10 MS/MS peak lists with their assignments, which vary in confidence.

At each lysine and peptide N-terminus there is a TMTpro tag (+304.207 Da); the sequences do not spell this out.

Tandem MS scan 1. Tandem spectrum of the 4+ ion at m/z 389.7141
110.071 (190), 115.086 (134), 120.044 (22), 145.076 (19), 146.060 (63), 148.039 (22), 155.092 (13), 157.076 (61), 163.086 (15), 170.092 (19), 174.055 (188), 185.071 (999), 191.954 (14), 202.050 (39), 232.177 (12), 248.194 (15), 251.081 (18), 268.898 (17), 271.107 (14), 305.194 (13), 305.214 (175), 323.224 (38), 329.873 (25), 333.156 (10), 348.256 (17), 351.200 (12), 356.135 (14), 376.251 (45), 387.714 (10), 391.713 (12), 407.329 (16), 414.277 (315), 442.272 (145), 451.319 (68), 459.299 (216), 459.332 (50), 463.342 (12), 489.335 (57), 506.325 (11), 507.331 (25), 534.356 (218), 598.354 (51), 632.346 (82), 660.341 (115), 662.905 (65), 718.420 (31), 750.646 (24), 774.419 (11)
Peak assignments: none
Match: unidentified

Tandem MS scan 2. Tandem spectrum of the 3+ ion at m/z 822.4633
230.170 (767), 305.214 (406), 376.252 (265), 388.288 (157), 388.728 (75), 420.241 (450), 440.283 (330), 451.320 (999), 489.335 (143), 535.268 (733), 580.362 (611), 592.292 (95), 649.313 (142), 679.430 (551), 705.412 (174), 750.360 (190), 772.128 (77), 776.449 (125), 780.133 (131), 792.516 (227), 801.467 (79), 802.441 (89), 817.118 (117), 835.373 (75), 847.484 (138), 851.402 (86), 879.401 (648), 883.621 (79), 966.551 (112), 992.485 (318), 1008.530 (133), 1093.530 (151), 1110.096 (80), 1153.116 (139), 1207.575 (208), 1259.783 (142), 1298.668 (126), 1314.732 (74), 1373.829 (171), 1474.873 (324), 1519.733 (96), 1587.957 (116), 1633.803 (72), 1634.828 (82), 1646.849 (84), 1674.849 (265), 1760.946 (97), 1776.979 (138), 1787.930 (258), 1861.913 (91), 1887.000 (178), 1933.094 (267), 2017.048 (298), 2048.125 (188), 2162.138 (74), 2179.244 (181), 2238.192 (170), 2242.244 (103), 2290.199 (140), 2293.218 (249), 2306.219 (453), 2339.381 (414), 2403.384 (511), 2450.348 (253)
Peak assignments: none
Match: no reliable match

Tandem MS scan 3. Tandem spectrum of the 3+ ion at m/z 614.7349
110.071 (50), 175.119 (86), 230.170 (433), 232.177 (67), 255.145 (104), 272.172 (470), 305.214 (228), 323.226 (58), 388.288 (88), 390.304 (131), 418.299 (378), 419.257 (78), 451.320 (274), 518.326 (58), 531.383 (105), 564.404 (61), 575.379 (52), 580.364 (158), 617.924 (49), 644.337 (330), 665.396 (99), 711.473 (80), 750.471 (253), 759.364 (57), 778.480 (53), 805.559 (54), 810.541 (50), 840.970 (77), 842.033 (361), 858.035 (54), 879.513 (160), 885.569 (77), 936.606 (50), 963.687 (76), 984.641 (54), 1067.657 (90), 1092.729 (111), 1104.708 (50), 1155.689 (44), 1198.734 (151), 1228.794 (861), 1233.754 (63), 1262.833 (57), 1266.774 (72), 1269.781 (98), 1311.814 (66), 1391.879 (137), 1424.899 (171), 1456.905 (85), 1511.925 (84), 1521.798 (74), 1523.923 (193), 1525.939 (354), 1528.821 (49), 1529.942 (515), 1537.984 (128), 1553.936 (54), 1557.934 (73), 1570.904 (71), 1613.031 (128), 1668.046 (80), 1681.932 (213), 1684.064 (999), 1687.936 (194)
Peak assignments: 451.320 y1, 564.404 y2, 750.471 y4, 1311.814 y6, 1424.899 y7, 418.299 b1, 531.383 b2, 1092.729 b4, 575.379 b5(2+), 1391.879 b7, 390.304 a1, 305.214 tag ion
Match: LLEKGELK [80%]

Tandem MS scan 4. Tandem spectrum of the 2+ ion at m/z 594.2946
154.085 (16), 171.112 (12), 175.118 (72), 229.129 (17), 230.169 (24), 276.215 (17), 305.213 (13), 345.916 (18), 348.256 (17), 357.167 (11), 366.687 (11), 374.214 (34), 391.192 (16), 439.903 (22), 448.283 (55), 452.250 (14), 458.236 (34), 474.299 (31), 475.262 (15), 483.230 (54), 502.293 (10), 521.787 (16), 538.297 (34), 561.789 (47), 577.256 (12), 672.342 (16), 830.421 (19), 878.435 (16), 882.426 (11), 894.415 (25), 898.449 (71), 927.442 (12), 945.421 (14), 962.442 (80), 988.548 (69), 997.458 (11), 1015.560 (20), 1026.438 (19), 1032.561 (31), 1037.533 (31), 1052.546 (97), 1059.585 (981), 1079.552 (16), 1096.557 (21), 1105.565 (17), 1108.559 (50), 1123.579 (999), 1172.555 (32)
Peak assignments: 175.118 y1, 374.214 y3, 475.262 y4, 452.250 b1, 229.129 y2-NH3, 458.236 y4-NH3, 672.342 y6-CH4SO, 502.293 b2-CH4SO, 878.435 b5-CH4SO, 538.297 a2, 305.213 tag ion
Match: M(+15.99)NM(+15.99)TQAR [70%]

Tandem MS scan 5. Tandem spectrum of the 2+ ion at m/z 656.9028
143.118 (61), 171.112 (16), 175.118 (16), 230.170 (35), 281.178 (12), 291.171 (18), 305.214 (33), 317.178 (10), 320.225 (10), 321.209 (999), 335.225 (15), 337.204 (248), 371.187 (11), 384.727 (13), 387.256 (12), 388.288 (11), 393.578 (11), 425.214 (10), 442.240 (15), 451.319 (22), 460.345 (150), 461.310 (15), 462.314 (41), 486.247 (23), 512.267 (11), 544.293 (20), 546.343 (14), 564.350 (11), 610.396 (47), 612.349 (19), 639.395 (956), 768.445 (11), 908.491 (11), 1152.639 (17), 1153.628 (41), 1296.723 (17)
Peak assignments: none
Match: no confident match

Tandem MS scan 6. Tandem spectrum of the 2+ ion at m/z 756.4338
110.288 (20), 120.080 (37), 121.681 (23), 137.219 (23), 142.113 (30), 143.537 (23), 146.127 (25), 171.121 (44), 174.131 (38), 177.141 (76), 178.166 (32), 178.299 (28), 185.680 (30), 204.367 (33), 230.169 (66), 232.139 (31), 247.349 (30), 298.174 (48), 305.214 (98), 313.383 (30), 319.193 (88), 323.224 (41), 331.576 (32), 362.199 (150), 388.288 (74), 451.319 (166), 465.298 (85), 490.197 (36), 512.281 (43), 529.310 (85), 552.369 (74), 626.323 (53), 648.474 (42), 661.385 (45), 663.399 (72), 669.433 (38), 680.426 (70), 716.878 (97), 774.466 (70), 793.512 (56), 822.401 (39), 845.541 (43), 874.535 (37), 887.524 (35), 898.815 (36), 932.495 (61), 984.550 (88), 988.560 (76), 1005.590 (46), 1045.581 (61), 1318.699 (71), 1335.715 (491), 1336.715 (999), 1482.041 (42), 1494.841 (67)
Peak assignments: none
Match: none found

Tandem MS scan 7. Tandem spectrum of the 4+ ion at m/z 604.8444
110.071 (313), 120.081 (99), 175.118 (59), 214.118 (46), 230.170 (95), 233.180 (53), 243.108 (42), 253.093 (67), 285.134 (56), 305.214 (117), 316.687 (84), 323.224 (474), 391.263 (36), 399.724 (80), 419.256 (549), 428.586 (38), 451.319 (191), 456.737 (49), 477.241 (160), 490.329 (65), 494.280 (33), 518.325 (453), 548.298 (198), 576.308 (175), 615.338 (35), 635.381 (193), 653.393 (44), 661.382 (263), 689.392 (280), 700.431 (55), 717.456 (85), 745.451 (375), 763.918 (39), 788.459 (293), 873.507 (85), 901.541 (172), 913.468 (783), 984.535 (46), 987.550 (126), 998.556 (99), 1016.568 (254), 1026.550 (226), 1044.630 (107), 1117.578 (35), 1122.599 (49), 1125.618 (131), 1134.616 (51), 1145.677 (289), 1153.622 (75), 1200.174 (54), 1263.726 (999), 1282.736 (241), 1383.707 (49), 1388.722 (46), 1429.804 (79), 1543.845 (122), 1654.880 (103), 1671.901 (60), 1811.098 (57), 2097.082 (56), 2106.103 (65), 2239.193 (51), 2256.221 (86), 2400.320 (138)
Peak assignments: none
Match: no reliable match

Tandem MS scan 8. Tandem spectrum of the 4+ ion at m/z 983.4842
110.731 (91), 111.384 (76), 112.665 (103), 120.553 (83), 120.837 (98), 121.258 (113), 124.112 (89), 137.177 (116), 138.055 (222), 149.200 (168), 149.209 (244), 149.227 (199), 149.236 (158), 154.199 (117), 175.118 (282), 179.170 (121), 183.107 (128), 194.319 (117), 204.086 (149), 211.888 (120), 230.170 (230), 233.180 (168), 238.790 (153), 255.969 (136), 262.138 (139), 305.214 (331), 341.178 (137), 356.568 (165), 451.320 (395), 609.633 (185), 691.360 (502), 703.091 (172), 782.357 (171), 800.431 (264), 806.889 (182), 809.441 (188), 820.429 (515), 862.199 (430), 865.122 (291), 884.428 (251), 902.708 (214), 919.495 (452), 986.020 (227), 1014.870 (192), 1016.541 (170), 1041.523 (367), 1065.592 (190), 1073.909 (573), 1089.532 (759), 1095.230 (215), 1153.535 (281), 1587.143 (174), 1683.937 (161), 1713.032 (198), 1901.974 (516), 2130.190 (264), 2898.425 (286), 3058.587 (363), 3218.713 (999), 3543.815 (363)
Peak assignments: none
Match: no confident match

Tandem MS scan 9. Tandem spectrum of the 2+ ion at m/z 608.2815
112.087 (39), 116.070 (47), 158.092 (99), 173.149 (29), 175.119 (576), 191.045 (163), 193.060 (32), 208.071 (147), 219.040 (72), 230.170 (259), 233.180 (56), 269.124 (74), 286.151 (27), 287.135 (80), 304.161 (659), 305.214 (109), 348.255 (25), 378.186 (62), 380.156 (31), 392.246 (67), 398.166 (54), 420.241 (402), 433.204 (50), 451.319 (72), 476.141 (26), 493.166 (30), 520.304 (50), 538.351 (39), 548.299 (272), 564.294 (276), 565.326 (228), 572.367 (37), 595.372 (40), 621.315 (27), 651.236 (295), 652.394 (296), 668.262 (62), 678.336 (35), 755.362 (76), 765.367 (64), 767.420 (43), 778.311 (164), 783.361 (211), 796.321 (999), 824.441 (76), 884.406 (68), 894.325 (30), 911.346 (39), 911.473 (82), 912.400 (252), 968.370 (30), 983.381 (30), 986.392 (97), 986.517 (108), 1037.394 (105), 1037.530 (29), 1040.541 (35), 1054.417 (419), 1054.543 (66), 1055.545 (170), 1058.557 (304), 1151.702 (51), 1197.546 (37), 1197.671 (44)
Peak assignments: none
Match: no confident match

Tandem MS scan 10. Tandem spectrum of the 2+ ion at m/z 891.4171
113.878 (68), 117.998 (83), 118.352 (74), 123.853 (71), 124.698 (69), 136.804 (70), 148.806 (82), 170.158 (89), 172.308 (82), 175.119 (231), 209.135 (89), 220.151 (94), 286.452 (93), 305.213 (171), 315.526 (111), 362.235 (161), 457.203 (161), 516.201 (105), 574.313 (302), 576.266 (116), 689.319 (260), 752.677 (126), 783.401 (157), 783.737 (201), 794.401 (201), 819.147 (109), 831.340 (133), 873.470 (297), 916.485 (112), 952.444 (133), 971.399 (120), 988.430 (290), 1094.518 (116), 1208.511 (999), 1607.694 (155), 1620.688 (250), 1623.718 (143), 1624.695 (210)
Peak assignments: none
Match: none found

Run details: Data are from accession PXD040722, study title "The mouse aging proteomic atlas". Source species: Mus musculus. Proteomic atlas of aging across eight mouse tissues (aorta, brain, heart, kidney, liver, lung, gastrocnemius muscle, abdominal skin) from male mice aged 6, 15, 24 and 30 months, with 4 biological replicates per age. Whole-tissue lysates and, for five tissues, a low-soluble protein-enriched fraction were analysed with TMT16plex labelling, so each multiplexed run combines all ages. The proteins underwent trypsin digestion. Data were collected on Orbitrap Fusion Lumos.